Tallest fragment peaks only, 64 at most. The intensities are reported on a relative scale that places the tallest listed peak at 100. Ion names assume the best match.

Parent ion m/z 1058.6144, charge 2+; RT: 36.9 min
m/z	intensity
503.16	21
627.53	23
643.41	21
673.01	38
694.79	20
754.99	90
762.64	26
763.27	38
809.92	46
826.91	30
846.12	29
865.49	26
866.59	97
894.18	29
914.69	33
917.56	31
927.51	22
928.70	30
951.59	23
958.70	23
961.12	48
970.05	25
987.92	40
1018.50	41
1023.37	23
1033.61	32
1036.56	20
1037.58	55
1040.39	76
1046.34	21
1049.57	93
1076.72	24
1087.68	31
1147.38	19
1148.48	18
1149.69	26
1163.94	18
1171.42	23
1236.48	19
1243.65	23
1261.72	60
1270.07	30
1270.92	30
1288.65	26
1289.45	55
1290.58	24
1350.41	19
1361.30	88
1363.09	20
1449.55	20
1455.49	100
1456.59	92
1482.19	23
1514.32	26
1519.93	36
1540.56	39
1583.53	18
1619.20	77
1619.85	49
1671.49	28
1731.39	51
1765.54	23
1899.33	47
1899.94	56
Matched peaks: y_14 (1455.49), y_16²⁺ (866.59), parent-H2O²⁺ (1049.57), y_14 iso1 (1456.59), y_7 (754.99), b_13 (1361.30), b_9 (961.12), y_15²⁺ (809.92), b_8 (846.12), b_11-H2O (1171.42), y_18²⁺ (951.59), y_9 (927.51)
Assignment: LTAVIYGKDVEATPVLLDAK
How sure: 90%
Could also be: -
Mods: none
Molecular formula: C97H162N22O30
Calculated mass: 2115.1827 Da
Mass error: +14.9 ppm
Bonds covered: 8 of 19
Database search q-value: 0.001
Protein: Large ribosomal subunit protein bL25 (rplY, A0A2T5IE17)
Protein positions: 25-44

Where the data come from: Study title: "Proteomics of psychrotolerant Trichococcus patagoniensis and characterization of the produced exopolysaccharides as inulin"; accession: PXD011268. The sample comes from Trichococcus patagoniensis. Sample details: strain: DSM 18806T; material: cells; treatment: growth at 0 °C; extract: French press lysate, in-gel tryptic digest; fraction: gel slice d. The enzyme used for digestion was trypsin. Note that the data were acquired on LTQ Orbitrap with CID fragmentation. Fragment tolerance: 0.5 m/z.